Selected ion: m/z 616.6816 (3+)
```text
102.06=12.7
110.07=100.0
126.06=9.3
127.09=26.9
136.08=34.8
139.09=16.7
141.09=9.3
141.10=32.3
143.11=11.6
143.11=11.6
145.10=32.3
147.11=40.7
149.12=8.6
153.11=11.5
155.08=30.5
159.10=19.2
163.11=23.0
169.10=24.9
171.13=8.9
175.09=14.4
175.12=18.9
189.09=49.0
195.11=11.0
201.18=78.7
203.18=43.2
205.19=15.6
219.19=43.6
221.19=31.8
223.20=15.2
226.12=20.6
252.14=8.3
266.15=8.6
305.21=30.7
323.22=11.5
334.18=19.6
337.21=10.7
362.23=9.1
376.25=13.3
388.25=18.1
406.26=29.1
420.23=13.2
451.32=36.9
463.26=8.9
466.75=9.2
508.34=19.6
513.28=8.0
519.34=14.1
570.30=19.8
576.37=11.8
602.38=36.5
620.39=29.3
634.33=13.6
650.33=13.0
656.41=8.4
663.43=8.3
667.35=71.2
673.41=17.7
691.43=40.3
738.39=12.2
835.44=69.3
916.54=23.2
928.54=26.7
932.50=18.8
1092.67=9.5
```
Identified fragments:
| m/z | ion |
|---|---|
| 175.12 | y1 |
| 513.28 | y5 |
| 570.30 | y6 |
| 667.35 | y7 |
| 334.18 | y7(2+) |
| 738.39 | y8 |
| 835.44 | y9 |
| 932.50 | y10 |
| 466.75 | y10(2+) |
| 406.26 | b1 |
| 519.34 | b2 |
| 620.39 | b3 |
| 691.43 | b4 |
| 916.54 | b7 |
| 650.33 | y7-17 |
| 602.38 | b3-18 |
| 673.41 | b4-18 |
| 226.12 | int. PAG |
| 252.14 | int. GPP |
| 266.15 | int. PPA |
Ranked matches:
1) [iTRAQ8plex]-TLTAPAGPPAPGPSGPR | very high
PTMs: an iTRAQ 8-plex tag on the N-terminus | Formula: C75[13C]7H134N23[15N]O24 | Calculated mass: 1847.0208 Da | Intensity explained: 32% | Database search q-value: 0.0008 | Measured neutral mass: 1847.023 Da

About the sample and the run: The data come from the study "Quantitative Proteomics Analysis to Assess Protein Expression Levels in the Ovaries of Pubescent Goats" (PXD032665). Sample: Capra hircus. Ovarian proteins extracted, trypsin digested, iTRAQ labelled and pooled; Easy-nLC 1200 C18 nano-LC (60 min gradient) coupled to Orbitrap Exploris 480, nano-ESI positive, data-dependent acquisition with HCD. The sample: strain: Anhui white goat; material: ovary; itraq mix: prepubertal and pubertal ovaries. The proteins underwent trypsin digestion.